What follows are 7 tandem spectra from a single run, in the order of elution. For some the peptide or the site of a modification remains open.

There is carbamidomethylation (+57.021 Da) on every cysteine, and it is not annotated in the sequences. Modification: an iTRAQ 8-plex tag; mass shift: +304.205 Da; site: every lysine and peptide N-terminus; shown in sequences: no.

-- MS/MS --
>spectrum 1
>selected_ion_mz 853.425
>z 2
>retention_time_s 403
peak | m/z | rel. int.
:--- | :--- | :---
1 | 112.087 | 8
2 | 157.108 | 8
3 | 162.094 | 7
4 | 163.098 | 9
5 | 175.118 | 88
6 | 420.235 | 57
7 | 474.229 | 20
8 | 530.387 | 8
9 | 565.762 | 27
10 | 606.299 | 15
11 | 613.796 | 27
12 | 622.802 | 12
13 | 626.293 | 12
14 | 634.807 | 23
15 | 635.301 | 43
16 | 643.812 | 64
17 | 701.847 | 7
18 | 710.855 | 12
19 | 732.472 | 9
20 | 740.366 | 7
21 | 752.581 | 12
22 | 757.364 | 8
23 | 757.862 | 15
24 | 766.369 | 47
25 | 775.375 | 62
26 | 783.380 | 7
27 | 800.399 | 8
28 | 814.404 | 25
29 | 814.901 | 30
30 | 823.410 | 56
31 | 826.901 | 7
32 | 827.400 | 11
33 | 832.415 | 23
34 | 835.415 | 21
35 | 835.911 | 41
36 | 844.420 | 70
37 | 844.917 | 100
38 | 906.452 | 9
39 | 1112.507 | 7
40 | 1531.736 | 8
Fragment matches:
precursor-NH3++	844.917
y1	175.118
precursor-H2O++	844.420
y12++	643.812
b1	420.235
b12++	766.369
y12-NH3++	635.301
y12-H2O++	634.807
y4	474.229
b3	606.299
b12-NH3++	757.862
b6	906.452
y7	800.399
y1-H2O	157.108
b12	1531.736
immonium R-NH3	112.087
b12-H2O++	757.364
b11++	701.847
y7-NH3	783.380
Top hit: DGESGRP[Oxidation]GRP[Oxidation]GER (prob. 0.60)

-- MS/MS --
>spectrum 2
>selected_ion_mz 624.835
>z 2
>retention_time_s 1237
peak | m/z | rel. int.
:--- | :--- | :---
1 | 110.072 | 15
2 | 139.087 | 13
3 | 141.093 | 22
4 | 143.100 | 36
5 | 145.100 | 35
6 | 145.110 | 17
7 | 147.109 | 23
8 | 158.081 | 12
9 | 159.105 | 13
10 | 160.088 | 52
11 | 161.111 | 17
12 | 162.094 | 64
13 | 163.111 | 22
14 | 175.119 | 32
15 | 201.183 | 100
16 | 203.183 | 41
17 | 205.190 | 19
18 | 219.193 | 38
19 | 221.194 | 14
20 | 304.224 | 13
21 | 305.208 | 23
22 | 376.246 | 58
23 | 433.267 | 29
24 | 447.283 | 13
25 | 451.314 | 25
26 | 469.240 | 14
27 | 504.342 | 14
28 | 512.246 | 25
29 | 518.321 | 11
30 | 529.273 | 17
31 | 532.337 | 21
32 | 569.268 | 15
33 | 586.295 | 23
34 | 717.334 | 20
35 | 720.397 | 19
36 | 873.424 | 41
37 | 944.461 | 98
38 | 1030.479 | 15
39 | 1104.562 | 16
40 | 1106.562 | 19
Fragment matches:
b1	376.246
y9	873.424
y1	175.119
b2	433.267
y5-NH3	512.246
y6	586.295
b3	532.337
y7	717.334
b5	720.397
y5	529.273
y6-NH3	569.268
a3	504.342
Top hit: AGVMGPP[Oxidation]GSR (prob. 0.65)

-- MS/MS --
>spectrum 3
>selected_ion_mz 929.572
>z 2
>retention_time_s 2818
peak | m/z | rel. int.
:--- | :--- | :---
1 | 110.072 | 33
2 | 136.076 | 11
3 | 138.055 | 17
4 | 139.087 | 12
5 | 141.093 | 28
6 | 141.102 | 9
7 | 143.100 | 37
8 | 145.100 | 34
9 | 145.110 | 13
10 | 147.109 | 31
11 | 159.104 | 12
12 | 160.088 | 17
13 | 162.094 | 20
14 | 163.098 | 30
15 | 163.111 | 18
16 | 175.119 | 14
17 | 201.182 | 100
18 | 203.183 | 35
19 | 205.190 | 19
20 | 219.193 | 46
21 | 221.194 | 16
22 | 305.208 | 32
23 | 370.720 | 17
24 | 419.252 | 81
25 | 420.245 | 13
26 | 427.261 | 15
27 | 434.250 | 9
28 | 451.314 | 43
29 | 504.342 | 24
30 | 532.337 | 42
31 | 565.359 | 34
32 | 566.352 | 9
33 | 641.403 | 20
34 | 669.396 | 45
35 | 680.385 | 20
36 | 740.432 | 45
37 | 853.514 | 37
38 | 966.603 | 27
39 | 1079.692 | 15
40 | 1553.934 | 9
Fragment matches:
b1	419.252
b4	740.432
b3	669.396
y1	451.314
b2	532.337
b5	853.514
immonium H	110.072
b6	966.603
a2	504.342
a3	641.403
y3	680.385
b5++	427.261
b7	1079.692
y2	566.352
Top hit: NLHALILVNN[Deamidated]K (prob. 0.50); or NLHALILVN[Deamidated]NK (prob. 0.45)
The peaks do not settle the modification site.

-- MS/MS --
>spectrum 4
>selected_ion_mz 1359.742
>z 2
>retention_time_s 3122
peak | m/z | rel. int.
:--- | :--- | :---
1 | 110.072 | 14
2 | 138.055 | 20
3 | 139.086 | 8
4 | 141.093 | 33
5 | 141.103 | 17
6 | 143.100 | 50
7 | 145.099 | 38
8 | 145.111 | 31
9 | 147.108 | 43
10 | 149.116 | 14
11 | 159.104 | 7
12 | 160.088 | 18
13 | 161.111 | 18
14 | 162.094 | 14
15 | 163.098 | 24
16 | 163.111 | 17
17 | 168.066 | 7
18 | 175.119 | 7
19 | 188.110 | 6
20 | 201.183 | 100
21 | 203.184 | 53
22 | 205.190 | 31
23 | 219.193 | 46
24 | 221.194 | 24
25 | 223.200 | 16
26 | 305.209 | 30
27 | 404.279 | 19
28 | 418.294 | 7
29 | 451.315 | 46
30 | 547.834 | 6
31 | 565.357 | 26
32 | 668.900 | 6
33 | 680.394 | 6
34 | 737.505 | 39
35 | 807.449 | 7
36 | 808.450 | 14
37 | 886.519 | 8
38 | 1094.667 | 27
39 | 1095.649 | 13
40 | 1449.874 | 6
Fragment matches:
y1	451.315
b1	737.505
b4	1094.667
y2	565.357
y4	808.450
b7	1449.874
y3	680.394
Top hit: KLEDEILVMDDQN[Deamidated]NK at M+1 (prob. 0.60); or KLEDEILVMDDQ[Deamidated]NNK at M+1 (prob. 0.15); or KLEDEILVMDDQNN[Deamidated]K at M+1 (prob. 0.05)

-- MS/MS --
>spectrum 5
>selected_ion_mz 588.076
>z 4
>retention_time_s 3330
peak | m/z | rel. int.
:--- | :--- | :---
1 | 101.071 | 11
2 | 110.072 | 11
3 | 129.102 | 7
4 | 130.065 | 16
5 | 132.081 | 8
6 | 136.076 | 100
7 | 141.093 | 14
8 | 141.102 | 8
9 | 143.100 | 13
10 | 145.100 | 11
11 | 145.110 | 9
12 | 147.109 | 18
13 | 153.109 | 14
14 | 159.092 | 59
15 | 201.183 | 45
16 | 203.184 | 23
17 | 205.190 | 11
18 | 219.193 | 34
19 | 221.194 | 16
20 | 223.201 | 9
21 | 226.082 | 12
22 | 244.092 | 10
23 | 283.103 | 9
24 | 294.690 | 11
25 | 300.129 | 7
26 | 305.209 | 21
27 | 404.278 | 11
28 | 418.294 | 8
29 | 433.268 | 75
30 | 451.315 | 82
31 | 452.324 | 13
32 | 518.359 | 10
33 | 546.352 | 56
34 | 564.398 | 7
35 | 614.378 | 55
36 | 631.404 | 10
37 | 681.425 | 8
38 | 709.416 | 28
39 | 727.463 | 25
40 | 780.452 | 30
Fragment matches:
immonium Y	136.076
y1	451.315
b1	433.268
immonium W	159.092
b2	546.352
y2	614.378
b4	780.452
b3	709.416
y3	727.463
cleaved tag	305.209
internal-NE-H2O	226.082
immonium Q	101.071
internal-NE	244.092
a2	518.359
a3	681.425
internal-GNQ	300.129
Top hit: QLYAWNEGNQIIYK at M+1 (prob. 0.90)
Intensity explained: 63%
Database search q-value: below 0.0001

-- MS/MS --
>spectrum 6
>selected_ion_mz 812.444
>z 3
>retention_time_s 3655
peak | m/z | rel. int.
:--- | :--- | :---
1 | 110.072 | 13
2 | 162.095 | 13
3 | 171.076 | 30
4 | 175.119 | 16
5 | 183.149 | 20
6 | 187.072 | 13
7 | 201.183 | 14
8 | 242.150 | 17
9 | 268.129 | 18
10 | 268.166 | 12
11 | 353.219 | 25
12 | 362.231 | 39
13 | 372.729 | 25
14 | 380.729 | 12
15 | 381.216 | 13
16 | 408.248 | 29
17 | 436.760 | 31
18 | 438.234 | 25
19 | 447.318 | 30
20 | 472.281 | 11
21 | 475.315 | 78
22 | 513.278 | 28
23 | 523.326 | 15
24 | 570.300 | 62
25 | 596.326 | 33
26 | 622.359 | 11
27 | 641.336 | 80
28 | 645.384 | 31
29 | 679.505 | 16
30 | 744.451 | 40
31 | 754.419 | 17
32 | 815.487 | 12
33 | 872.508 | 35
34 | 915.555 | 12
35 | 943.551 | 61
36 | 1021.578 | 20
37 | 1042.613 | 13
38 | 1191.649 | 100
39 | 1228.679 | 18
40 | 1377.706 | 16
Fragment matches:
y7	641.336
b2	475.315
y6	570.300
b8	943.551
b5	744.451
b1	362.231
b7	872.508
b4	645.384
internal-P[Oxidation]G	171.076
a2	447.318
y5	513.278
b11	1228.679
internal-GPP[Oxidation]	268.129
internal-GIA	242.150
y8	754.419
y1	175.119
b9	1042.613
internal-GE	187.072
b6	815.487
a8	915.555
Top hit: GLP[Oxidation]GVAGAVGEP[Oxidation]GP[Oxidation]LGIAGPP[Oxidation]GAR (prob. 0.70)

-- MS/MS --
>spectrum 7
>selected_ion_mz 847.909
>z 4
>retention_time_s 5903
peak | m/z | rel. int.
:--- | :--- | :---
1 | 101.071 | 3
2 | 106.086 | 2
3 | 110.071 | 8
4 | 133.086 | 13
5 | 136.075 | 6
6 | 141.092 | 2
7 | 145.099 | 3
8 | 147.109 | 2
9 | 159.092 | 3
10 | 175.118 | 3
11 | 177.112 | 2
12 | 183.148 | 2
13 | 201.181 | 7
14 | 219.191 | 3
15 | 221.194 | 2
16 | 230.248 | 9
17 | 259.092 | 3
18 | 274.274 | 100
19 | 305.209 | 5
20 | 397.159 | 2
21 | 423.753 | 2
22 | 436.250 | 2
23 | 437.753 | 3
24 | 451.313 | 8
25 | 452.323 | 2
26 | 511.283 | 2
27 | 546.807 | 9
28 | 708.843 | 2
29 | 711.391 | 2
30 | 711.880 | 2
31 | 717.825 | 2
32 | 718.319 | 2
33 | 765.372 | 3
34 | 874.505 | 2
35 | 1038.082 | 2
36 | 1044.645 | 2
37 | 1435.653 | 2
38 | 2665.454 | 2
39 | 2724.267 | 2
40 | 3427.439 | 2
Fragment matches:
b7++	546.807
immonium H	110.071
cleaved tag	305.209
immonium W	159.092
y1	175.118
b5++	437.753
b10++	711.391
b6++	511.283
b5	874.505
y11++	717.825
Top hit: RGENLFAITDEGMDVPLAMEEWHHER at M+2 (prob. 0.60)

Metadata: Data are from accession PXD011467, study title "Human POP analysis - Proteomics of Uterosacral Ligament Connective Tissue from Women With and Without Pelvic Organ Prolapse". The sample material stems from Homo sapiens. Tissue ground in liquid nitrogen, extracted in SDS/DTT/Tris buffer at 95 °C with sonication, tryptic digestion, iTRAQ labelling, LC-MS/MS on a Q Exactive. Experimental condition: material: uterosacral ligament connective tissue. Peptides were produced with trypsin as the protease. Instrument of acquisition: Q Exactive.